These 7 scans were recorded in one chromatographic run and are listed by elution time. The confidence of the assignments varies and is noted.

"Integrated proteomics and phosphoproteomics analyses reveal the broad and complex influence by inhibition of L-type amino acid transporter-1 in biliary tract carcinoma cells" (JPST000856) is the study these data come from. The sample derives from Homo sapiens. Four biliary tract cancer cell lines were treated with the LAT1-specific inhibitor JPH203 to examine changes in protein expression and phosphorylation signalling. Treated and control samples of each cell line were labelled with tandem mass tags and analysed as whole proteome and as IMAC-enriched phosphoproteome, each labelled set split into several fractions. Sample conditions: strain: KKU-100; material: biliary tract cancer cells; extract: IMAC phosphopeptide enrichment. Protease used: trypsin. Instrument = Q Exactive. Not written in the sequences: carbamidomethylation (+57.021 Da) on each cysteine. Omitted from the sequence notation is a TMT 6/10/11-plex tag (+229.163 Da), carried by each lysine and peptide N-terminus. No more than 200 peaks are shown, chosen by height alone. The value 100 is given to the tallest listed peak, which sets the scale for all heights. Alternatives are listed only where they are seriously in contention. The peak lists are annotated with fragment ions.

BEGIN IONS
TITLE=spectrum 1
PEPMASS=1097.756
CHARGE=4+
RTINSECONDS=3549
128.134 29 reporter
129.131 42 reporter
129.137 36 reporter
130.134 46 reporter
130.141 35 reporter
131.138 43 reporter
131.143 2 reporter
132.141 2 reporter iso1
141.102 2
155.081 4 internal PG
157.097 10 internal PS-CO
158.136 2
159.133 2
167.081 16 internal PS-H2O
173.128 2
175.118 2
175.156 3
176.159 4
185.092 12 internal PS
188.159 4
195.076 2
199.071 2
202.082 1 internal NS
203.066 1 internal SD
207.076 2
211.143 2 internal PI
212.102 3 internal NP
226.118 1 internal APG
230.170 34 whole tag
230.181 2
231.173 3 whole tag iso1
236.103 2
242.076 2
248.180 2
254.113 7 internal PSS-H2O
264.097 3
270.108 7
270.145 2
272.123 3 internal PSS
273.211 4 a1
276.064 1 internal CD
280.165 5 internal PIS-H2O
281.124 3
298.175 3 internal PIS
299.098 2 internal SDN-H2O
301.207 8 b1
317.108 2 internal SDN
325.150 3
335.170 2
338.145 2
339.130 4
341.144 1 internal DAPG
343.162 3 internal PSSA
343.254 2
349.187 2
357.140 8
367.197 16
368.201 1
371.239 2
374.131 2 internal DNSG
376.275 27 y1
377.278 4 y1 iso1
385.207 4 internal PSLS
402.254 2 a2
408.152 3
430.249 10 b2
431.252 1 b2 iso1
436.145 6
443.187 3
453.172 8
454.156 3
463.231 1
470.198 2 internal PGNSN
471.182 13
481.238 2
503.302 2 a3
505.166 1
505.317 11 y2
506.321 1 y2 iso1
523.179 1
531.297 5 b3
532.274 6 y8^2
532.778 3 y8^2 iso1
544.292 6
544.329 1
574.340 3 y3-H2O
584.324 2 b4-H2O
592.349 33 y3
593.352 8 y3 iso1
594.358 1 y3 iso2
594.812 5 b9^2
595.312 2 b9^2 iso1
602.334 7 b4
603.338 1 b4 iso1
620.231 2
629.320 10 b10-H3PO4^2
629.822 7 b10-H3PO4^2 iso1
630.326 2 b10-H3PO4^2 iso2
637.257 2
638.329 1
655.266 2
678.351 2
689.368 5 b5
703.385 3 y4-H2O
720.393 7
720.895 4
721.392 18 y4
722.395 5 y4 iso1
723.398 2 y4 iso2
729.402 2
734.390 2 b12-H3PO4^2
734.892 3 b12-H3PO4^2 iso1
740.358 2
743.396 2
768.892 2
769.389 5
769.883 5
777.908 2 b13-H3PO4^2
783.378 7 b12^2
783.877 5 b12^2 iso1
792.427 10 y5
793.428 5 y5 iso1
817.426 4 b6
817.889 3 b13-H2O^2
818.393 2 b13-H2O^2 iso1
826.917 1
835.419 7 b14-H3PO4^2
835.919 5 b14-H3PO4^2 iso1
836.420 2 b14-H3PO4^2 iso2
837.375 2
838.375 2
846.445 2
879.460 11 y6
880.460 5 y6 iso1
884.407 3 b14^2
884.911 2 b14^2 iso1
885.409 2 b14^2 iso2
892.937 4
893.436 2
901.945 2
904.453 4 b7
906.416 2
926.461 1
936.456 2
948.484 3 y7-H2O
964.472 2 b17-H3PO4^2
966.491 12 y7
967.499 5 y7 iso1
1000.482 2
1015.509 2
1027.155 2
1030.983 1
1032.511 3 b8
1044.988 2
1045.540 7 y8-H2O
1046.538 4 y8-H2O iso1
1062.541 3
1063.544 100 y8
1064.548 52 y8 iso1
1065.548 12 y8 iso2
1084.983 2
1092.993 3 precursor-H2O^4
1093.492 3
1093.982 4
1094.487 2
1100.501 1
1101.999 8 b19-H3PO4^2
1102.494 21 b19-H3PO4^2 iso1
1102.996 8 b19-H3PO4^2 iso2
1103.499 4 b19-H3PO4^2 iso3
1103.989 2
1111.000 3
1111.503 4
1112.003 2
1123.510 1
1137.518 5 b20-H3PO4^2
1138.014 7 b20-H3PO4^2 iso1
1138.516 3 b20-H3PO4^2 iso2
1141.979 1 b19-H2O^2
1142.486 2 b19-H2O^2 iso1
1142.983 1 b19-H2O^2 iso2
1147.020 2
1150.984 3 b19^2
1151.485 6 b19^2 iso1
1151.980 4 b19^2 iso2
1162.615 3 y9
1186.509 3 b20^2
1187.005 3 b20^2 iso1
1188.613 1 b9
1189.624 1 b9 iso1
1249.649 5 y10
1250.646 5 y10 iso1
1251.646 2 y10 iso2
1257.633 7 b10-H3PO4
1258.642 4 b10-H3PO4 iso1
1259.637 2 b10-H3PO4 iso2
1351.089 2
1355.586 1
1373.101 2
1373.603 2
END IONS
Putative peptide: AETASQSQRS(+79.97)PISDNSGCDAPGNSNPSLSVPSSAESEK isolated at M+1
Match probability: 99%
Mods: phosphorylation on S10 | Chemical formula: C168[13C]8H287N50[15N]2O74PS | Bonds covered: 23 of 37 | Source protein: Protein SCAF11 (SCAF11, Q99590) | Taxon: Homo sapiens | Observed mass: 4386.995 Da (M+1 peak)

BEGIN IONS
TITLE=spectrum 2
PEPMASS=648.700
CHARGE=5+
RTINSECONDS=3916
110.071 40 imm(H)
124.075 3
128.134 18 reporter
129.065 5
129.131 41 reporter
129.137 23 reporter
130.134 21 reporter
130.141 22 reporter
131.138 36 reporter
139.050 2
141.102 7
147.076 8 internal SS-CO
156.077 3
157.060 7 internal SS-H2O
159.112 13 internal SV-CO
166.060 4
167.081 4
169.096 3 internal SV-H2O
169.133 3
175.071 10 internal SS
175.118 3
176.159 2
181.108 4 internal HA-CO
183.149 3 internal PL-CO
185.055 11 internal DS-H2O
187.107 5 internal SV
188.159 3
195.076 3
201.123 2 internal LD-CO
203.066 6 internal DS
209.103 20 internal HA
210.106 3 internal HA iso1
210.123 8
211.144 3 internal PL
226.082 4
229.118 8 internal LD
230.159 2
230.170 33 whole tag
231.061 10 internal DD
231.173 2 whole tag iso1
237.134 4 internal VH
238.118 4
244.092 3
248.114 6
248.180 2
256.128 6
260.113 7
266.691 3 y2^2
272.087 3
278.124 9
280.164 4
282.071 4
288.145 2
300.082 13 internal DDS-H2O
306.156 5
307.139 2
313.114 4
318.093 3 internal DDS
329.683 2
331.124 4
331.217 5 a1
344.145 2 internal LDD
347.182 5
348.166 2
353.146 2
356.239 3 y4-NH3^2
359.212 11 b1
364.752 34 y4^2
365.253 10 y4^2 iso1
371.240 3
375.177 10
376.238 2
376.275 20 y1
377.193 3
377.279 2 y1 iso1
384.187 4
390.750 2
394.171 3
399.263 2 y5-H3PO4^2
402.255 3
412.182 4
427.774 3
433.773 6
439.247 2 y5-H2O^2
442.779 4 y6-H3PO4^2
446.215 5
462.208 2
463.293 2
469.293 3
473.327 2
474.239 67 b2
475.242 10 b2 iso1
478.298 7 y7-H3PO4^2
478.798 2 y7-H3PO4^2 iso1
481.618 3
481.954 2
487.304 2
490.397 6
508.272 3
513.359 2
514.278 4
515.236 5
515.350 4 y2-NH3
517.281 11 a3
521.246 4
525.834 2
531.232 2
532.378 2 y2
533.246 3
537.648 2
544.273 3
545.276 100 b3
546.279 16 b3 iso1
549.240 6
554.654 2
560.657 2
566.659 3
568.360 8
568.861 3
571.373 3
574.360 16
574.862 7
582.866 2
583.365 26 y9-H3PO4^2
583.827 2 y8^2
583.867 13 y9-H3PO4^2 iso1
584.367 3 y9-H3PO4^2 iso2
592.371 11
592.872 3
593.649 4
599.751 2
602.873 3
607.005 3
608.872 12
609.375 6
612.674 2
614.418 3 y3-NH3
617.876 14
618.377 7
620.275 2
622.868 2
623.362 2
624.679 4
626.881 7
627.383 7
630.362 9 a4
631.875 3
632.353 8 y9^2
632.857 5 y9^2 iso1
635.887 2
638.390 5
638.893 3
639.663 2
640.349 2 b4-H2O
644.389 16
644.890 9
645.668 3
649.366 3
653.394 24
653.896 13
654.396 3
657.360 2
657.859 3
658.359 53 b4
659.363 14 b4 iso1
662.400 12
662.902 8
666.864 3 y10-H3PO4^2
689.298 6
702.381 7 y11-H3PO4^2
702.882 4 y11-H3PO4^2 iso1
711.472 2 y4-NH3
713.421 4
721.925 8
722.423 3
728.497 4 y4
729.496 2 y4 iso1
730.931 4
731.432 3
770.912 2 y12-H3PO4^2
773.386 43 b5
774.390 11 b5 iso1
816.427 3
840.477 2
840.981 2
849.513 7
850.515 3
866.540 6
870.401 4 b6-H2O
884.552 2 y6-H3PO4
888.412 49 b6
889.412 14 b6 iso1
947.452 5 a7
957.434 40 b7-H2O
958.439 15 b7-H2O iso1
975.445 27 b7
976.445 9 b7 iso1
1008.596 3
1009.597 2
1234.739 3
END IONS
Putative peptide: EDALDDSVSSSS(+79.97)VHAS(+79.97)PLASS(+79.97)PVRK
Match probability: 10%
Other possibilities: EDALDDSVSSS(+79.97)S(+79.97)VHASPLASS(+79.97)PVRK - 10%; EDALDDSVSSSS(+79.97)VHAS(+79.97)PLAS(+79.97)SPVRK - 10%; EDALDDSVSSS(+79.97)SVHAS(+79.97)PLASS(+79.97)PVRK - 5%; none of these - 65%
These differ only in where the modification sits.
Observed mass: 3238.464 Da

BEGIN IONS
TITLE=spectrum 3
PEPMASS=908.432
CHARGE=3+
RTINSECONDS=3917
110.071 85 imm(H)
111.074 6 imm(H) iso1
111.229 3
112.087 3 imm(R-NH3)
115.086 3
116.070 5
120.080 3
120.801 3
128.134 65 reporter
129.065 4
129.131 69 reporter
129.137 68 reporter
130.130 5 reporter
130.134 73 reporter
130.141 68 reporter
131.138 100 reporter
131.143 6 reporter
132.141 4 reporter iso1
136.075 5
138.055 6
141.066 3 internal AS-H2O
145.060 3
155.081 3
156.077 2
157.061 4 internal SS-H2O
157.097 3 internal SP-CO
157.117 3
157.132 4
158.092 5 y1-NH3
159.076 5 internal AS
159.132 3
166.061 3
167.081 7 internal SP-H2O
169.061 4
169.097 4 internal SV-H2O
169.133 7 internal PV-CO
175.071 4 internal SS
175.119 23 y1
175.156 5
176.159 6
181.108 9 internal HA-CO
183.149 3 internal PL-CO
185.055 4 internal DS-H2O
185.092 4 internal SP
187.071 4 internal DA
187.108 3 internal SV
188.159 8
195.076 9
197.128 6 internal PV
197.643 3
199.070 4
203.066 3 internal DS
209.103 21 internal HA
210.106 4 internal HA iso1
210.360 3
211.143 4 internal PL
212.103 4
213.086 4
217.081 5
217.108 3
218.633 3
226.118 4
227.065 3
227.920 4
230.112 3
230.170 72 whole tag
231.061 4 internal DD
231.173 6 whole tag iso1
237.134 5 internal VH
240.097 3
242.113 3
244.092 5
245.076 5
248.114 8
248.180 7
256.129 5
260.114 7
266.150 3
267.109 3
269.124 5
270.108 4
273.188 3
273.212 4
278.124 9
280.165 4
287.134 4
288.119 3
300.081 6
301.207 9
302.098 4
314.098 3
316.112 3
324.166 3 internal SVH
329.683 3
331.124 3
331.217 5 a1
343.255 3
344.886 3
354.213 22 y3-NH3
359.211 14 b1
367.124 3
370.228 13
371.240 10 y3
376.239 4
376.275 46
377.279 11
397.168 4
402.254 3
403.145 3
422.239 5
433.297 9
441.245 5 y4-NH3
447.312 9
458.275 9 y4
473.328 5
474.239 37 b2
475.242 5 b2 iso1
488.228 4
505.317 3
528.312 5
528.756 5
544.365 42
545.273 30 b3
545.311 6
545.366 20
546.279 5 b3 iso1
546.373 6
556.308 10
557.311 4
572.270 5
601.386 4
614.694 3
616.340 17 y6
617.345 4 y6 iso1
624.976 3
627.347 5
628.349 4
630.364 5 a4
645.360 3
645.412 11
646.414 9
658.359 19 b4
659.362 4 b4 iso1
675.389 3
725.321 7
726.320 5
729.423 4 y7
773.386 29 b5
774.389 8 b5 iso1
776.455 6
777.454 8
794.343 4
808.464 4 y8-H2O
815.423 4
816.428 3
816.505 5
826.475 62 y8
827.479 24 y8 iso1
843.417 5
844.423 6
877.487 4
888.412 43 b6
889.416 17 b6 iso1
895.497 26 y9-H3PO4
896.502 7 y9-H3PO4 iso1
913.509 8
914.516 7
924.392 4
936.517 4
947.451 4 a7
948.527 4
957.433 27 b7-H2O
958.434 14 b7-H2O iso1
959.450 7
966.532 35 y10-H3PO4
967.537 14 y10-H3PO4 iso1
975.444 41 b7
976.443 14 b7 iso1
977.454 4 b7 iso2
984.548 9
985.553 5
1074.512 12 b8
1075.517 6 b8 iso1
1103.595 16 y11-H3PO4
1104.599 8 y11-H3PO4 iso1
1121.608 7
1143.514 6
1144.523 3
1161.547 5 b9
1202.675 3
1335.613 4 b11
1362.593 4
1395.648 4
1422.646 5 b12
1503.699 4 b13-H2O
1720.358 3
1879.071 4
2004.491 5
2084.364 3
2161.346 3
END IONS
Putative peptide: EDALDDSVSSSSVHAS(+79.97)PLASSPVR isolated at M+1
Match probability: 90%
Other possibilities: EDALDDSVSSSS(+79.97)VHASPLASSPVR isolated at M+1 - 5%
These differ only in where the modification sits.
Mods: phosphorylation on S16 | Chemical formula: C107[13C]4H182N30[15N]O46P | Bonds covered: 17 of 23 | Observed mass: 2722.274 Da (M+1 peak)

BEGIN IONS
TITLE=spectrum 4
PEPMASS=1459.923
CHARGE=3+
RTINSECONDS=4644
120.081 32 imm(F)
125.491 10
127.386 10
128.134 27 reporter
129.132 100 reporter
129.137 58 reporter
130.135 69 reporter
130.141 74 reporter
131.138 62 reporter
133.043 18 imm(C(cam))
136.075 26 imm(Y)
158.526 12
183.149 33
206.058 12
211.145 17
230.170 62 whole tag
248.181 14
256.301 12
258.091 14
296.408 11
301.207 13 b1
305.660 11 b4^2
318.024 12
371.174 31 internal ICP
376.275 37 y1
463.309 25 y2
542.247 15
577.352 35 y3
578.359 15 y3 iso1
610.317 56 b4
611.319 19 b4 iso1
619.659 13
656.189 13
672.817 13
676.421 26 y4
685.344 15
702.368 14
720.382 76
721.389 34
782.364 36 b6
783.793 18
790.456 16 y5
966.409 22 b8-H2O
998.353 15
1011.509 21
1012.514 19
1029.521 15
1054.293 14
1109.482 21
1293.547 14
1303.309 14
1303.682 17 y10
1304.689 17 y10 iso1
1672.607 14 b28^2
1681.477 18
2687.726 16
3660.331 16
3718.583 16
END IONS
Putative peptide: AGHDGDSDGDS(+79.97)DDEEGYFICPIT(+79.97)DDPSSNQNVNSK isolated at M+2
Match probability: 20%
Other possibilities: AGHDGDS(+79.97)DGDS(+79.97)DDEEGYFICPITDDPSSNQNVNSK isolated at M+2 - 20%; AGHDGDS(+79.97)DGDSDDEEGYFICPIT(+79.97)DDPSSNQNVNSK isolated at M+2 - 15%; AGHDGDSDGDS(+79.97)DDEEGY(+79.97)FICPITDDPSSNQNVNSK isolated at M+2 - 10%; none of these - 35%
These differ only in where the modification sits.
Observed mass: 4376.747 Da (M+2 peak)

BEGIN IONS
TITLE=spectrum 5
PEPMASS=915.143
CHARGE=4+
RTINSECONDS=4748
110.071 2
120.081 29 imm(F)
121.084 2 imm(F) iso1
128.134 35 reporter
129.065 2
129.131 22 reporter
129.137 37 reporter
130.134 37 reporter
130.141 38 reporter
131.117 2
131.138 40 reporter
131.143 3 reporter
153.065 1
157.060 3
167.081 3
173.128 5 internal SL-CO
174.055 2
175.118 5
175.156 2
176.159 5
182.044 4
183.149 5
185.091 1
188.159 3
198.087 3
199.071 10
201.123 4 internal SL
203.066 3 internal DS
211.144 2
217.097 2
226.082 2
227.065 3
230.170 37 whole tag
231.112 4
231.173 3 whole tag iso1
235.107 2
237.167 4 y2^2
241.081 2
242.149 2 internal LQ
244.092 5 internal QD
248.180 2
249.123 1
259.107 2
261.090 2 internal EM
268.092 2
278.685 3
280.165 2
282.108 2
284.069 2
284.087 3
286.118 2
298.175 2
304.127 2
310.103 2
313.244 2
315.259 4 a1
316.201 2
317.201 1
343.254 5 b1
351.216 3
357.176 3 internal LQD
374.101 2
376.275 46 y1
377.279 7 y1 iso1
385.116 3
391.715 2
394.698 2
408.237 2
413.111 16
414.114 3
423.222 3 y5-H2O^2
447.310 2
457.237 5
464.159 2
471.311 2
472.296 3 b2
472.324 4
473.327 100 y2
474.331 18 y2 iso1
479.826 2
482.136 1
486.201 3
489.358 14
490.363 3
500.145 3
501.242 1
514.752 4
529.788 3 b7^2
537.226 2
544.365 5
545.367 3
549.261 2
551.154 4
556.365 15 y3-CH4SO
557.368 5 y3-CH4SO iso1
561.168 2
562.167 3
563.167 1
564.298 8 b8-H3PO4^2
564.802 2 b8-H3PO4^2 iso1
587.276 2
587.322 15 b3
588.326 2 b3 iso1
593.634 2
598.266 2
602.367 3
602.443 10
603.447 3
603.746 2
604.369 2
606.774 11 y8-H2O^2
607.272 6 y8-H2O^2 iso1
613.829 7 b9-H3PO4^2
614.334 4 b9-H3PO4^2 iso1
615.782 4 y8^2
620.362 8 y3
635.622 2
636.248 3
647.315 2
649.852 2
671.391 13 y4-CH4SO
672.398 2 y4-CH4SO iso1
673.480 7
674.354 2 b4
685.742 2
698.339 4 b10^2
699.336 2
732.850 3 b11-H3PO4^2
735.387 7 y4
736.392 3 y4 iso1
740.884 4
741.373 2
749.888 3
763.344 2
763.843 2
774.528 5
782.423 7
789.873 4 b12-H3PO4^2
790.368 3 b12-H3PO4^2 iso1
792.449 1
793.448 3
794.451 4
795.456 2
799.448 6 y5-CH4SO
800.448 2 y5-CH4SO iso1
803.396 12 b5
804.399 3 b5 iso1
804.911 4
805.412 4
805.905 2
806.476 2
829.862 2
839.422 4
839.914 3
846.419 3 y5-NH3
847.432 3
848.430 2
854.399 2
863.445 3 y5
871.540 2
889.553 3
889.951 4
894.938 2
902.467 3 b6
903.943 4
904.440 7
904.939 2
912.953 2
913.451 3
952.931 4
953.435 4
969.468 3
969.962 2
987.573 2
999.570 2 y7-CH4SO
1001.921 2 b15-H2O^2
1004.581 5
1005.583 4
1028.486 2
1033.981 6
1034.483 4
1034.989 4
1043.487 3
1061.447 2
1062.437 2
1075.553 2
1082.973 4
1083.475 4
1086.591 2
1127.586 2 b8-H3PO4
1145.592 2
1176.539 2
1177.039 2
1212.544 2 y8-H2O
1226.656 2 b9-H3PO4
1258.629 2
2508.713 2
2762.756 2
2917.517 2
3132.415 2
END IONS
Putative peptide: LEDSEVRS(+79.97)VAS(+79.97)NQSEMEFS(+79.97)SLQDM(+15.99)PK
Match probability: 30%
Other possibilities: LEDSEVRS(+79.97)VAS(+79.97)NQSEMEFSS(+79.97)LQDM(+15.99)PK - 30%; LEDSEVRS(+79.97)VAS(+79.97)NQS(+79.97)EMEFSSLQDM(+15.99)PK - 20%; none of these - 20%
These differ only in where the modification sits.
Source protein: Cell cycle and apoptosis regulator protein 2 (CCAR2, Q8N163) | Taxon: Homo sapiens | Observed mass: 3656.543 Da

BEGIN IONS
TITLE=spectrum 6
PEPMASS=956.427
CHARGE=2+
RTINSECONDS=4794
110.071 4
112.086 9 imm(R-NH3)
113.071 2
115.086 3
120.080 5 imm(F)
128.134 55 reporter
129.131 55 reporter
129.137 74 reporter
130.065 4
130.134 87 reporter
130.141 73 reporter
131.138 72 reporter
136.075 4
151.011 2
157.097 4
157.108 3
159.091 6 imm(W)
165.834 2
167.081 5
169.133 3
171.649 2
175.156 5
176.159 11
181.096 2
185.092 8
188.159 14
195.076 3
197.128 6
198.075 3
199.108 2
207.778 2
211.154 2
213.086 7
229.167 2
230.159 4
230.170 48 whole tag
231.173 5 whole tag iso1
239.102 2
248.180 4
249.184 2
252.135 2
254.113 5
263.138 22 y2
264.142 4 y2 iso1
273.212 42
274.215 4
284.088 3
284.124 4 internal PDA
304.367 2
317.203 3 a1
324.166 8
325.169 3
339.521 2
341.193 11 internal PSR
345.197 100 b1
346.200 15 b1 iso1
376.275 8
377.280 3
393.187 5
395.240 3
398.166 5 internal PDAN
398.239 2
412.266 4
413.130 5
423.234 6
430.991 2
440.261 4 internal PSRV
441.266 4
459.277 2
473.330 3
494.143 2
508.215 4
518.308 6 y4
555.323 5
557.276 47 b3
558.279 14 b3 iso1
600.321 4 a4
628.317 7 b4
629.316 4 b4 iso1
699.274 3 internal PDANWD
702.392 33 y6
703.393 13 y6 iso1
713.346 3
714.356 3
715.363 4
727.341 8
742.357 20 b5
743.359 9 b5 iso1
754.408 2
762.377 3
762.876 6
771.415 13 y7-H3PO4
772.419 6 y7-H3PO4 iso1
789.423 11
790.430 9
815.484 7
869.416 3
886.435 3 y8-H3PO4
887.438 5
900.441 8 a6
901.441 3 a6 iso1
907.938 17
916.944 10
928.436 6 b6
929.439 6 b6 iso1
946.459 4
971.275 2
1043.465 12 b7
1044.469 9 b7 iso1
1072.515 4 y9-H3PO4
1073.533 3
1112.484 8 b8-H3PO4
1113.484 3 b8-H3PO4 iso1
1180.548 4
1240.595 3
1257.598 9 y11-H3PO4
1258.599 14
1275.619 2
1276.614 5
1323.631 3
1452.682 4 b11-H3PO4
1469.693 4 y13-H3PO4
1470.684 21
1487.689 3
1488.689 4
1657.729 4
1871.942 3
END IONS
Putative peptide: DPDANWDS(+79.97)PSRVPF
Match probability: 99%
Mods: phosphorylation on S8 | Chemical formula: C79[13C]4H120N20[15N]O29P | Bonds covered: 9 of 13 | Source protein: AF4/FMR2 family member 4 (AFF4, Q9UHB7) | Taxon: Homo sapiens | Observed mass: 1910.839 Da | Termini: one end was not made by the enzyme

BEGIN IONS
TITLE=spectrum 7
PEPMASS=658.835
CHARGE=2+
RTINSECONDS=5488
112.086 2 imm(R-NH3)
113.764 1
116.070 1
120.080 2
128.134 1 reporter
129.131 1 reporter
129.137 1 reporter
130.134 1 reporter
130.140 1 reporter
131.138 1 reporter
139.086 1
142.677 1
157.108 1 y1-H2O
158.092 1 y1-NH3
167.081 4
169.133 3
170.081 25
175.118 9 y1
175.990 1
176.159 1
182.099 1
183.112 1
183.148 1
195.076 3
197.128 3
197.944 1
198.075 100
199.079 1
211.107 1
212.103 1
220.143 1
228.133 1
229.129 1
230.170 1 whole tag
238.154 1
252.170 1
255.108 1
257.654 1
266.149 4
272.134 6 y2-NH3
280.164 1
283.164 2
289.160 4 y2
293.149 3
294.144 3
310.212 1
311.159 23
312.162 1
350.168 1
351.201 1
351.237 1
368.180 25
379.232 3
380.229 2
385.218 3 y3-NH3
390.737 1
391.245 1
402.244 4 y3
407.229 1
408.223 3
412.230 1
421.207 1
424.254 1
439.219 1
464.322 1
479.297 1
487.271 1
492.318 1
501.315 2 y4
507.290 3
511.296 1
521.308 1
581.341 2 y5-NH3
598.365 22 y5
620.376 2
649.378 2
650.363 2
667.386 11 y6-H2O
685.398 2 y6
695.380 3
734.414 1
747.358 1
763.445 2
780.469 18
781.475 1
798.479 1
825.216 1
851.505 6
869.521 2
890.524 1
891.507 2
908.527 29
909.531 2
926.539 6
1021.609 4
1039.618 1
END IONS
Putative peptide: HS(+79.97)PSPVLNR isolated at M+1
Match probability: 50%
Other possibilities: HSPS(+79.97)PVLNR isolated at M+1 - 45%
These differ only in where the modification sits.
Source protein: Spermatogenesis-associated protein 6 (SPATA6, Q9NWH7) | Taxon: Homo sapiens | Observed mass: 1315.655 Da (M+1 peak)